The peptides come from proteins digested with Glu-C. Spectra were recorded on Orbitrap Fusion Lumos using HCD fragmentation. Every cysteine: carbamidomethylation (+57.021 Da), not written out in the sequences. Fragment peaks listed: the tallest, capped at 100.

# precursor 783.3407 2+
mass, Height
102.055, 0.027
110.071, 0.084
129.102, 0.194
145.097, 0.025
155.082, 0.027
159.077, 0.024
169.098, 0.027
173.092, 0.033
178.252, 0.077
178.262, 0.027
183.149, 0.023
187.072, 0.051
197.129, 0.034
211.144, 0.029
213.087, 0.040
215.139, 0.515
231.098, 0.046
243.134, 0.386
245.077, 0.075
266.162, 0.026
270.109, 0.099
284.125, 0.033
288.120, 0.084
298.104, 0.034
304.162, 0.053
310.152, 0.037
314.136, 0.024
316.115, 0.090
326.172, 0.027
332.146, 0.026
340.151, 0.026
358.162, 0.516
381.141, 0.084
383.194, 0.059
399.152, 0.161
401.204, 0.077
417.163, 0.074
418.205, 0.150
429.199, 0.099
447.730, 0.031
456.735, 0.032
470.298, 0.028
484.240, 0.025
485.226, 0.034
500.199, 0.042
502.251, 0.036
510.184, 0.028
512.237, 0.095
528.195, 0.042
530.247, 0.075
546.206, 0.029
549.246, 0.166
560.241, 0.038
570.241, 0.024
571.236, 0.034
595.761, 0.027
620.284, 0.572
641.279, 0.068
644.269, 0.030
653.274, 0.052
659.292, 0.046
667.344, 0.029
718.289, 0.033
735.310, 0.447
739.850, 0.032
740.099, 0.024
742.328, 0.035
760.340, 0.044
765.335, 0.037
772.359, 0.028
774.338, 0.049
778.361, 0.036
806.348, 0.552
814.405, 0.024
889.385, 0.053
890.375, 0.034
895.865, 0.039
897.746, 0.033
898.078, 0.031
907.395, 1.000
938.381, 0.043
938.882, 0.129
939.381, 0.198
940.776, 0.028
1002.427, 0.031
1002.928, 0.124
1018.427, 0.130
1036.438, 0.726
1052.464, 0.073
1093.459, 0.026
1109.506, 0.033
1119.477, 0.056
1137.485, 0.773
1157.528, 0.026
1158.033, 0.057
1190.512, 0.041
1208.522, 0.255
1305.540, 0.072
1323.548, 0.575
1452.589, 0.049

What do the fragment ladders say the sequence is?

For the precursor at m/z 783.3407 in charge state 2+, the neutral mass is 1564.667 Da.

Take water plus a proton (19.018) as the start and read the y series from the C-terminus:
y2 304.162: +285.144 = a gap consistent with E + R, or V + W
y3 418.205: +114.043 = N
y4 549.246: +131.041 = M
y5 620.284: +71.038 = A
y6 735.310: +115.026 = D
y7 806.348: +71.038 = A
y8 907.395: +101.047 = T
y9 1036.438: +129.043 = E
y10 1137.485: +101.047 = T
y11 1208.522: +71.037 = A
y12 1323.548: +115.026 = D
y13 1452.589: +129.041 = E
MH+ - last y ion: 113.09 = L/I

Start at 1.007 (a proton) and follow the b series from the N-terminus:
b2 243.134: +242.127 = a gap consistent with E + L/I, or K + N
b3 358.162: +115.028 = D
b4 429.199: +71.037 = A
b5 530.247: +101.048 = T
b6 659.292: +129.045 = E
b7 760.340: +101.048 = T

Combined: LEDATETADAMN{285.144}. These steps give only the mass of each gap. L is written for L/I.

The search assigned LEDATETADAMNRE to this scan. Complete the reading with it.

285.144 Da is RE, whose residues add up to 285.144.
Its calculated mass is 1564.668 Da, and the precursor gives 1564.667.

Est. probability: 99%
Fragment matches:
- 907.395: y8
- 1137.485: y10
- 1036.438: y9
- 1323.548: y12
- 620.284: y5
- 806.348: y7
- 358.162: b3
- 215.139: a2
- 735.310: y6
- 243.134: b2
- 1208.522: y11
- 549.246: y4
- 418.205: y3
- 1018.427: y9-H2O
- 429.199: b4
- 270.109: int. DAT-H2O
- 512.237: b5-H2O
- 316.115: int. EDA
- 288.120: int. DAT
- 401.204: a4
- 245.077: int. ED
- 530.247: b5
- 417.163: int. EDAT
- 1305.540: y12-H2O
- 641.279: b6-H2O
- 1119.477: y10-H2O
- 889.385: y8-H2O
- 304.162: y2
- 653.274: y12-H2O 2+
- 187.072: int. DA
- 774.338: precursor-H2O 2+
- 1452.589: y13
- 231.098: int. TE
- 659.292: b6
- 760.340: b7
- 1190.512: y11-H2O
- 213.087: int. TE-H2O
- 560.241: y10-H2O 2+
- 502.251: a5
- 742.328: b7-H2O
- 890.375: y8-NH3
- 298.104: int. EDA-H2O
- 173.092: int. AT
- 718.289: y6-NH3
- 595.761: y11-H2O 2+
- 155.082: int. AT-H2O
- 102.055: E immonium
- 340.151: b3-H2O
- 332.146: int. TET
- 145.097: int. AT-CO
- 159.077: int. DA-CO
- 314.136: int. TET-H2O